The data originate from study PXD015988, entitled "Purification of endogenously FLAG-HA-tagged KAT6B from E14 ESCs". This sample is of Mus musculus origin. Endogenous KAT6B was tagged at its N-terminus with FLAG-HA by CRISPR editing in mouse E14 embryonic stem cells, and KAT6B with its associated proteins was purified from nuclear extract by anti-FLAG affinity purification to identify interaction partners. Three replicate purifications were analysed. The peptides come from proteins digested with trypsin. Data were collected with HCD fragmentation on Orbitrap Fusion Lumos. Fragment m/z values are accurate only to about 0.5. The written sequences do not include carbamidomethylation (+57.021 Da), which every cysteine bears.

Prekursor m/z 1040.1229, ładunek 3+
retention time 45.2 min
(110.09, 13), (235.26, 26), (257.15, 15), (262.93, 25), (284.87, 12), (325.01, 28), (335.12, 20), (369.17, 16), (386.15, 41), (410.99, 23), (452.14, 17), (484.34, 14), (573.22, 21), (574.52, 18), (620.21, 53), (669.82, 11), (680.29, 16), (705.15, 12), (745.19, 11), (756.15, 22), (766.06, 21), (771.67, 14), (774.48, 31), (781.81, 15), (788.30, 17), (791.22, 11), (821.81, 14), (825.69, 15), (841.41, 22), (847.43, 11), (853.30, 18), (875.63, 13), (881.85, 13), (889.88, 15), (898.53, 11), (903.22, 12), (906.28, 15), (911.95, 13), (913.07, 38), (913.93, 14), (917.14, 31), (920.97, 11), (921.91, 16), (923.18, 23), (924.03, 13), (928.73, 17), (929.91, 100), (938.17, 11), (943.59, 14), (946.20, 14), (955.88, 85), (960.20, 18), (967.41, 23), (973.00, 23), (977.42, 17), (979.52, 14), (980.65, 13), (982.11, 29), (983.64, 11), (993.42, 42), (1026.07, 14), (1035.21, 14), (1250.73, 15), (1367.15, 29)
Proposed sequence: GNLTPHPAACDKDGQTDSAAEESSSQETSK
Chance of being right: 0.90
Modifications: only the fixed ones
Formula: C123H196N38O55S
Monoisotopic mass: 3117.3429 Da
Precursor mass error: +1.3 ppm
Bonds covered: 8 of 29
Protein: Peregrin (Brpf1, B2RRD7)
Assignments:
(110.09, 13) (imm H), (235.26, 26) (?), (257.15, 15) (a3), (262.93, 25) (?), (284.87, 12) (?), (325.01, 28) (?), (335.12, 20) (y3), (369.17, 16) (b4-NH3), (386.15, 41) (b4), (410.99, 23) (?), (452.14, 17) (?), (484.34, 14) (?), (573.22, 21) (?), (574.52, 18) (?), (620.21, 53) (b6), (669.82, 11) (?), (680.29, 16) (?), (705.15, 12) (?), (745.19, 11) (?), (756.15, 22) (?), (766.06, 21) (?), (771.67, 14) (?), (774.48, 31) (?), (781.81, 15) (b15^2), (788.30, 17) (b8), (791.22, 11) (?), (821.81, 14) (?), (825.69, 15) (?), (841.41, 22) (b9-H2O), (847.43, 11) (?), (853.30, 18) (y8), (875.63, 13) (?), (881.85, 13) (?), (889.88, 15) (b17^2), (898.53, 11) (?), (903.22, 12) (?), (906.28, 15) (?), (911.95, 13) (y26^3), (913.07, 38) (?), (913.93, 14) (?), (917.14, 31) (?), (920.97, 11) (?), (921.91, 16) (?), (923.18, 23) (?), (924.03, 13) (?), (928.73, 17) (y18^2 or b27^3), (929.91, 100) (?), (938.17, 11) (?), (943.59, 14) (?), (946.20, 14) (?), (955.88, 85) (?), (960.20, 18) (?), (967.41, 23) (?), (973.00, 23) (?), (977.42, 17) (?), (979.52, 14) (?), (980.65, 13) (?), (982.11, 29) (?), (983.64, 11) (?), (993.42, 42) (y19^2), (1026.07, 14) (?), (1035.21, 14) (?), (1250.73, 15) (?), (1367.15, 29) (y26^2)